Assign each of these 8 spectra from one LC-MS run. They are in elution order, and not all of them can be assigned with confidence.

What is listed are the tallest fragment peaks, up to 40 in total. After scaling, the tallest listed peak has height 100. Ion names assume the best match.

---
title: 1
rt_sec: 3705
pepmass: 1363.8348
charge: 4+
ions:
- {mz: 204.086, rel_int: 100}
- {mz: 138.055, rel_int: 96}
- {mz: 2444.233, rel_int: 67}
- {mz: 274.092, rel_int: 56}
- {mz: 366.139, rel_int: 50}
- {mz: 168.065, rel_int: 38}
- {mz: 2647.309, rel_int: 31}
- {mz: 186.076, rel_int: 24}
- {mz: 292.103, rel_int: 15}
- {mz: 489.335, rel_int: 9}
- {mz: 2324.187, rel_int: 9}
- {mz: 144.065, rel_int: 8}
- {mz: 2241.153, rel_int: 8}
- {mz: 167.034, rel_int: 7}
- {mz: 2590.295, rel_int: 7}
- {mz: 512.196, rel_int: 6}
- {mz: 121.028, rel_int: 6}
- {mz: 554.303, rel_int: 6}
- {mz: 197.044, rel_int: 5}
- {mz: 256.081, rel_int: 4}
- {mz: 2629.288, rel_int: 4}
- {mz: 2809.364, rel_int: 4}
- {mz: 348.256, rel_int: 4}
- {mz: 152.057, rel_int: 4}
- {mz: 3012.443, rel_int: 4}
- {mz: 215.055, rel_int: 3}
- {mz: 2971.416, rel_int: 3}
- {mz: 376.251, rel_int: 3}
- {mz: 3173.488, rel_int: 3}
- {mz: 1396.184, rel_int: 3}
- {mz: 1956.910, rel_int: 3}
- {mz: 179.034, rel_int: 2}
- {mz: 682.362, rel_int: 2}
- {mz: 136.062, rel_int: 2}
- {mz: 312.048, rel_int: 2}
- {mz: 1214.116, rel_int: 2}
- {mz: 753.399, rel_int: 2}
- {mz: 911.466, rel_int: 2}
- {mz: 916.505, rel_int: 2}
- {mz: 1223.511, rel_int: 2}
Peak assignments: 554.303 -> y5 | 682.362 -> y7 | 753.399 -> y8 | 911.466 -> y10 | 376.251 -> b1 | 489.335 -> b2 | 916.505 -> b7 | 348.256 -> a1 | 138.055 -> HexNAc fragment | 144.065 -> HexNAc fragment | 168.065 -> HexNAc-2H2O | 186.076 -> HexNAc-H2O | 204.086 -> HexNAc | 274.092 -> NeuAc-H2O | 292.103 -> NeuAc | 366.139 -> HexHexNAc | 512.196 -> HexHexNAcFuc | 2241.153 -> Y0 | 2444.233 -> Y1 | 2590.295 -> Y1+Fuc | 2647.309 -> Y2 | 2809.364 -> Y3 | 2971.416 -> Y4
Possible peptides:
- [+304.2071]-ALPGGTDN[+3210.1373]ASAASAAGAPGPQR via the M+1 peak (0.90)
Elemental formula: C210[13C]7H353N37[15N]2O121
Theoretical neutral mass: 5450.2844 Da
Backbone bonds with an ion: 7 of 21
Protein: Neuronal pentraxin receptor (Nptxr, O35764)

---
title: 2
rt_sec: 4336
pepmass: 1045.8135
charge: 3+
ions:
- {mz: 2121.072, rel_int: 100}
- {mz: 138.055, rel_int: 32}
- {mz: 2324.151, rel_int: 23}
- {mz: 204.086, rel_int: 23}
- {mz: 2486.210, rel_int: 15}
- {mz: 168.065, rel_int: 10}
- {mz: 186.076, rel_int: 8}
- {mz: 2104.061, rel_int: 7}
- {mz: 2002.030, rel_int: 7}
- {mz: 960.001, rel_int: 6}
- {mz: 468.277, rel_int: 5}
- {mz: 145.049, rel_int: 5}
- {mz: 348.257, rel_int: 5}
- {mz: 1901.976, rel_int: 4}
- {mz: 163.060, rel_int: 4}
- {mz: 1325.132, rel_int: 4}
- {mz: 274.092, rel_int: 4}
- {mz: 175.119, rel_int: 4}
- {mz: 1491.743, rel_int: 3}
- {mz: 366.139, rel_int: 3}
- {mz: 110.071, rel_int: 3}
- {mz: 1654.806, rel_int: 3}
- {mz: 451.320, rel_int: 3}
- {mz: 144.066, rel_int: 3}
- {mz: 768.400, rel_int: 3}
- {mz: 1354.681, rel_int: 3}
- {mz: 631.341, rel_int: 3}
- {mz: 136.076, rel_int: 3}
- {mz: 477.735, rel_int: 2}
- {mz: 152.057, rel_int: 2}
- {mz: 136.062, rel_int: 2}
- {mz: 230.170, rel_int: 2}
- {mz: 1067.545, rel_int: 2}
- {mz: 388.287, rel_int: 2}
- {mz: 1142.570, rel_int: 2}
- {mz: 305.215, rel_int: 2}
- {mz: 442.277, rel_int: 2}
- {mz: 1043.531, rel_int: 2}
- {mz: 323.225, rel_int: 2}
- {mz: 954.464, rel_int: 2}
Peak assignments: 175.119 -> y1 | 468.277 -> b1 | 631.341 -> b2 | 768.400 -> b3 | 954.464 -> b5 | 477.735 -> b5^2+ | 1067.545 -> b6 | 138.055 -> HexNAc fragment | 144.066 -> HexNAc fragment | 168.065 -> HexNAc-2H2O | 186.076 -> HexNAc-H2O | 204.086 -> HexNAc | 366.139 -> HexHexNAc | 960.001 -> Y0^2+ | 1325.132 -> Y4^2+ | 110.071 -> imm. H | 136.076 -> imm. Y | 305.215 -> intact tag
Possible peptides:
- [+304.2071]-YYHGELSYLN[+1216.4229]VTR (0.90)
Elemental formula: C128[13C]7H208N22[15N]2O60
Theoretical neutral mass: 3134.4138 Da
Backbone bonds with an ion: 6 of 12
Protein: Cathepsin D (Ctsd, P24268)

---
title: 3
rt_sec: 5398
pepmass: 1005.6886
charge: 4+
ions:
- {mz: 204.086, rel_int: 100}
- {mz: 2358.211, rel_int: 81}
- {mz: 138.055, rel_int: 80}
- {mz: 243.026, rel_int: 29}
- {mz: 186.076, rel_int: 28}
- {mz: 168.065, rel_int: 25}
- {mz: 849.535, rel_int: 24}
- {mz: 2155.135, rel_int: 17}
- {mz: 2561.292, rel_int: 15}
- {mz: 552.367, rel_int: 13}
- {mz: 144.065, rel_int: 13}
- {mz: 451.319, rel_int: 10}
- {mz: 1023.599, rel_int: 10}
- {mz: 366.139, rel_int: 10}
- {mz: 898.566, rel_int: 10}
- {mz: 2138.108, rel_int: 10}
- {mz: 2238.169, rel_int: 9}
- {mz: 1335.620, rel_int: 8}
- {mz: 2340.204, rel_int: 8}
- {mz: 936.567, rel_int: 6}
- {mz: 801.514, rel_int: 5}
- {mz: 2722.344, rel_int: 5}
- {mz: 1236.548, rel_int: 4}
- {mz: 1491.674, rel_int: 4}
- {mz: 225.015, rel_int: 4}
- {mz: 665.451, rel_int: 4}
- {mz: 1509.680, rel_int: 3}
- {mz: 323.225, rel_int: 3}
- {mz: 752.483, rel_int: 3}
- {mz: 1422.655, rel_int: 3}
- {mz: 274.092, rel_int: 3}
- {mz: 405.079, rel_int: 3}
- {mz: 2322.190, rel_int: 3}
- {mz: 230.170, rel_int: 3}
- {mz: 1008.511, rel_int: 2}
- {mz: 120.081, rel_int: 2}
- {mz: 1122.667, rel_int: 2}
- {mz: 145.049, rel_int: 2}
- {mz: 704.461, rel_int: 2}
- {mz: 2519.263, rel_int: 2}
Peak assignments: 451.319 -> y1 | 552.367 -> y2 | 665.451 -> y3 | 752.483 -> y4 | 849.535 -> y5 | 936.567 -> y6 | 1023.599 -> y7 | 1122.667 -> y8 | 138.055 -> HexNAc fragment | 144.065 -> HexNAc fragment | 168.065 -> HexNAc-2H2O | 186.076 -> HexNAc-H2O | 204.086 -> HexNAc | 366.139 -> HexHexNAc | 2155.135 -> Y0 | 2358.211 -> Y1 | 2561.292 -> Y2 | 120.081 -> imm. F
Possible peptides:
- [+304.2071]-GNYSC[+57.0215]FVSSPSITK[+304.2071] with an N-glycan of about 1865 Da, composition not settled (0.90)

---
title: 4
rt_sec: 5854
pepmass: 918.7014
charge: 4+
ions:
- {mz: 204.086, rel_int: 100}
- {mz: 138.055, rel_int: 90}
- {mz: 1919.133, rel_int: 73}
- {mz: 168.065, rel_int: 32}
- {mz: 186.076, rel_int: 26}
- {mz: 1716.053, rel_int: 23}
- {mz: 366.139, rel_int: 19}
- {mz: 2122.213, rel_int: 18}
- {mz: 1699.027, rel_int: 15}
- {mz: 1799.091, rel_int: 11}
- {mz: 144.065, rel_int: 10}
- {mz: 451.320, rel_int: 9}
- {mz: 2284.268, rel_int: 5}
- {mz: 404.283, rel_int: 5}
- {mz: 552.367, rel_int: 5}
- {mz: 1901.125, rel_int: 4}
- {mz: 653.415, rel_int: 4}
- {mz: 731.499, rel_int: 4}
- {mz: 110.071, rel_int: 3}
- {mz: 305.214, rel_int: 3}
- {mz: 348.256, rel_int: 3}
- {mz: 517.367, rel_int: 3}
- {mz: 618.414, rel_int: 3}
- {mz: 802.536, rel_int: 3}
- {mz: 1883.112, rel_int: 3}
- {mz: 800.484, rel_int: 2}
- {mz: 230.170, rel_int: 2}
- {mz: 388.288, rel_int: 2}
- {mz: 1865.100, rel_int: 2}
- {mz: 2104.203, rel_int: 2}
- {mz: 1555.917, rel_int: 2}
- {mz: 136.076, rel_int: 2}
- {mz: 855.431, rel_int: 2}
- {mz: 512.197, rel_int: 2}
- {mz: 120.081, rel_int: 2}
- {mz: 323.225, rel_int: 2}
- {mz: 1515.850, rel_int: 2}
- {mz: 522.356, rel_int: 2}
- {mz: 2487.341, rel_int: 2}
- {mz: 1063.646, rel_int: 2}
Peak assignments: 451.320 -> y1 | 552.367 -> y2 | 653.415 -> y3 | 800.484 -> y4 | 404.283 -> b1 | 517.367 -> b2 | 618.414 -> b3 | 731.499 -> b4 | 802.536 -> b5 | 1063.646 -> b7 | 138.055 -> HexNAc fragment | 144.065 -> HexNAc fragment | 168.065 -> HexNAc-2H2O | 186.076 -> HexNAc-H2O | 204.086 -> HexNAc | 366.139 -> HexHexNAc | 512.197 -> HexHexNAcFuc | 1716.053 -> Y0 | 1919.133 -> Y1 | 2122.213 -> Y2 | 2284.268 -> Y3 | 120.081 -> imm. F | 305.214 -> intact tag
Possible peptides:
- [+304.2071]-VLTLANFTTK[+304.2071] with an N-glycan of about 1956 Da, composition not settled (0.90)

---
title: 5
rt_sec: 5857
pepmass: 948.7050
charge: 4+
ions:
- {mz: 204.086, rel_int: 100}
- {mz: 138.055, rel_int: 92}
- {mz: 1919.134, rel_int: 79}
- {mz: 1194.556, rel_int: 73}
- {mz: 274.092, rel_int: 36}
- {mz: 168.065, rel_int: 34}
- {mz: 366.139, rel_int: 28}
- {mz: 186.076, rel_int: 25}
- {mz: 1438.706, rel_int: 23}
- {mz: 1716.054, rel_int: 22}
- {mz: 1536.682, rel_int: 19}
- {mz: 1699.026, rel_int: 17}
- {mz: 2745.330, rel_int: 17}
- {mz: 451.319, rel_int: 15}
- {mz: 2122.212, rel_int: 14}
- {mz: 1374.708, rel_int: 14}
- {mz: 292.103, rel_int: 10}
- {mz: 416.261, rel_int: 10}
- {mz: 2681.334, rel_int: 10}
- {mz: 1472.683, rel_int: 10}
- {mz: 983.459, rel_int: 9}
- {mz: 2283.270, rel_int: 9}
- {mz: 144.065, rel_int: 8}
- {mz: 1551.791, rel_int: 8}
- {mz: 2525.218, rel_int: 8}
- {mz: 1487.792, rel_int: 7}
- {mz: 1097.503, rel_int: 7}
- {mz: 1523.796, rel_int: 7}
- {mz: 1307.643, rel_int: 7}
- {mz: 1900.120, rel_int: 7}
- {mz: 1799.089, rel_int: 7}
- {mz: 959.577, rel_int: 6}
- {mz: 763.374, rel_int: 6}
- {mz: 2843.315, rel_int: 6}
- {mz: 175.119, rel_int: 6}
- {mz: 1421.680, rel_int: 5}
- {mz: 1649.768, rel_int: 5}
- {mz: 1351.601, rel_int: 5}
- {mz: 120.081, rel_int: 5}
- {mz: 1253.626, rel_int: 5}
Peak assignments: none made
Possible peptides: no reliable match

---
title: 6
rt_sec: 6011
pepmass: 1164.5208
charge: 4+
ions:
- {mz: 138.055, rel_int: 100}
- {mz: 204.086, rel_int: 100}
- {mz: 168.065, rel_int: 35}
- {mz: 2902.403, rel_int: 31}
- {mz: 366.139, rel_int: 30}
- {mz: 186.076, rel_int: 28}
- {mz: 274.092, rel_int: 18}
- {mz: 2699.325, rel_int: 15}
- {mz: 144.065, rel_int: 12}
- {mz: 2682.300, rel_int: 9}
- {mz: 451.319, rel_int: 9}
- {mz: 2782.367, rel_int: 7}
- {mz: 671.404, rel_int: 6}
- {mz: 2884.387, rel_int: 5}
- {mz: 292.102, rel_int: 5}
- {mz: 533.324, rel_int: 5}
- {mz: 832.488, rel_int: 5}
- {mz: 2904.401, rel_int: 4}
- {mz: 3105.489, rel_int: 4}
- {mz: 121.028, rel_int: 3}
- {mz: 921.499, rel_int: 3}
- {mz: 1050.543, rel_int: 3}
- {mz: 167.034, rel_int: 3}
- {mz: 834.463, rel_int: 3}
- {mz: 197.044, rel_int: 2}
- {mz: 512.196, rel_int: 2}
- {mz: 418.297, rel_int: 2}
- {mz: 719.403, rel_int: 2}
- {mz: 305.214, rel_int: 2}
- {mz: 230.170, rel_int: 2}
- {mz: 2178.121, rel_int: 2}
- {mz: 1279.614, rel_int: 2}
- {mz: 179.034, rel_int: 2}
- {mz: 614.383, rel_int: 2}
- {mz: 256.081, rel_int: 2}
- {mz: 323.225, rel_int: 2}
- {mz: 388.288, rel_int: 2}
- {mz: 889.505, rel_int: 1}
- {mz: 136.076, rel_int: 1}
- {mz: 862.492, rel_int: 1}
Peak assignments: 451.319 -> y1 | 614.383 -> y2 | 671.404 -> y3 | 834.463 -> y4 | 921.499 -> y5 | 1050.543 -> y6 | 1279.614 -> y8 | 418.297 -> b1 | 533.324 -> b2 | 719.403 -> b3 | 832.488 -> b4 | 889.505 -> b5 | 138.055 -> HexNAc fragment | 144.065 -> HexNAc fragment | 168.065 -> HexNAc-2H2O | 186.076 -> HexNAc-H2O | 204.086 -> HexNAc | 366.139 -> HexHexNAc | 512.196 -> HexHexNAcFuc | 2699.325 -> Y0 | 2902.403 -> Y1 | 3105.489 -> Y2 | 136.076 -> imm. Y | 305.214 -> intact tag
Possible peptides:
- [+304.2071]-LDWLGNC[+57.0215]SGLNDESYGYK[+304.2071] with an N-glycan of about 1956 Da, composition not settled (0.90)

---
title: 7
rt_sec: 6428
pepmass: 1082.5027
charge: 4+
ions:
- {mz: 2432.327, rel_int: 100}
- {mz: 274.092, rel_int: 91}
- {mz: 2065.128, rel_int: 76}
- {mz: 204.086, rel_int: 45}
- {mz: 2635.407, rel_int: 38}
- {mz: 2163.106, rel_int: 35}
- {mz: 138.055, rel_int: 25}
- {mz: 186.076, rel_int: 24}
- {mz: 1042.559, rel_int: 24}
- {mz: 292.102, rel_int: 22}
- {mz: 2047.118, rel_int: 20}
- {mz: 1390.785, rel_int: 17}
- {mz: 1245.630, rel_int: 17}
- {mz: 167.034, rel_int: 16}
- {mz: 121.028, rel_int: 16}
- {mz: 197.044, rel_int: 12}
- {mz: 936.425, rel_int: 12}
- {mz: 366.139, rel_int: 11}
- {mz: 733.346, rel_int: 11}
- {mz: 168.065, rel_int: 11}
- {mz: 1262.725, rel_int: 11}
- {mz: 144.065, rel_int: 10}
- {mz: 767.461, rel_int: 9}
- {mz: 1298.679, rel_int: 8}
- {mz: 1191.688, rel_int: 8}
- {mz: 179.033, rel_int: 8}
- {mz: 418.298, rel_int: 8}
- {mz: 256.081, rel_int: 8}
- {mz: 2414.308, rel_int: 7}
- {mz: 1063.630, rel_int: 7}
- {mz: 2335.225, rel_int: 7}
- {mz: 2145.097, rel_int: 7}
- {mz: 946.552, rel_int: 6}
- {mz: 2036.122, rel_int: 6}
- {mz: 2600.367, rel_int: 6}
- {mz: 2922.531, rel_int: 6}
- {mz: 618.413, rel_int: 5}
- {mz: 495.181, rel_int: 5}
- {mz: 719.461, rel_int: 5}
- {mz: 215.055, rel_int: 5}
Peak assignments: none made
Possible peptides: no confident match

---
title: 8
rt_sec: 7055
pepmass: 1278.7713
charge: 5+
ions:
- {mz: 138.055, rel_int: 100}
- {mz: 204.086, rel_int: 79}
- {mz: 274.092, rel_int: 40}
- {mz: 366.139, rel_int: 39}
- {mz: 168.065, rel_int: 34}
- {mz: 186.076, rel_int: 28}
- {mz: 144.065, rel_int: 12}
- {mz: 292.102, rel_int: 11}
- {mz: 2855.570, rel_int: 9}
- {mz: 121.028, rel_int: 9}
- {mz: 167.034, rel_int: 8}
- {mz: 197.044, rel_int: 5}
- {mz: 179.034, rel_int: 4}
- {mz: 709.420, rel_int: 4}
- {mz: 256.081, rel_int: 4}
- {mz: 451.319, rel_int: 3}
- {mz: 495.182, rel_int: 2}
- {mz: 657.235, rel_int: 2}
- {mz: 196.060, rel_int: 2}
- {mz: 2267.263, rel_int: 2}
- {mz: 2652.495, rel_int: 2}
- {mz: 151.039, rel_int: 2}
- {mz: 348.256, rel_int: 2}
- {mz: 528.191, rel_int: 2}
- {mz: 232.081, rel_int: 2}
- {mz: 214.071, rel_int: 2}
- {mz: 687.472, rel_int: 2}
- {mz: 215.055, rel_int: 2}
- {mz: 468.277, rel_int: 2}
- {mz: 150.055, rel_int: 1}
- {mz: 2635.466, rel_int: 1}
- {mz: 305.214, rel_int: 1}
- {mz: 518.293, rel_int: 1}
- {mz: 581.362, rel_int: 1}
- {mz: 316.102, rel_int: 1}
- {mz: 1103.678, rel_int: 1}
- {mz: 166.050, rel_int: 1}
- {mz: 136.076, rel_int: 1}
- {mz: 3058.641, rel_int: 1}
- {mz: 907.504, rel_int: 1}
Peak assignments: 518.293 -> y4 | 468.277 -> b1 | 581.362 -> b2 | 709.420 -> b3 | 1103.678 -> b7 | 138.055 -> HexNAc fragment | 144.065 -> HexNAc fragment | 168.065 -> HexNAc-2H2O | 186.076 -> HexNAc-H2O | 204.086 -> HexNAc | 274.092 -> NeuAc-H2O | 292.102 -> NeuAc | 366.139 -> HexHexNAc | 528.191 -> Hex2HexNAc | 657.235 -> HexHexNAcNeuAc | 2652.495 -> Y0 | 2855.570 -> Y1 | 3058.641 -> Y2 | 136.076 -> imm. Y | 305.214 -> intact tag
Possible peptides:
- [+304.2071]-YLQPLLAVQFTNLTLDTEIR, glycosylated (about 3737 Da of glycan, composition uncertain) (0.90)

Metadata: The sample was obtained from Rattus norvegicus. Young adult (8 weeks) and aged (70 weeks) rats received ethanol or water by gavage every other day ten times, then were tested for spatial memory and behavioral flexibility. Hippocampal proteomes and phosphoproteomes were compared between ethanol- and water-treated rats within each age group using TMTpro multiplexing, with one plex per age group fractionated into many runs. Sample details: material: hippocampus; time: aged (70 weeks old at start); extract: phosphopeptide enrichment; tmt mix: ethanol gavage and water gavage rats; fraction: 5. Cleavage enzyme: trypsin. Data acquired on Q Exactive HF.